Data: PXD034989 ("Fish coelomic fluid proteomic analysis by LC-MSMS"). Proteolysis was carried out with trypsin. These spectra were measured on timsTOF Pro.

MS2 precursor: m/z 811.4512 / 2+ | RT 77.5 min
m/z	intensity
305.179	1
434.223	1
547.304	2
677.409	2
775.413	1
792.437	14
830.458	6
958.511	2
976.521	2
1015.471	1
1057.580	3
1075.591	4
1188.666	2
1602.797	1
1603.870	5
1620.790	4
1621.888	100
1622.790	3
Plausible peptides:
  RFIFIDPSVLESAK (prob. 90%)
Modified residues: none | Elemental formula: C76H120N18O21 | Share of listed intensity explained: 91% | Observed mass: 1620.888 Da
What each peak is:
y3	305.179
y4	434.223
y5	547.304
y8	830.458
b5	677.409
b6	792.437
b8	976.521
b9	1075.591
b10	1188.666
b6-NH3	775.413
b8-H2O	958.511
b9-H2O	1057.580
precursor	1621.888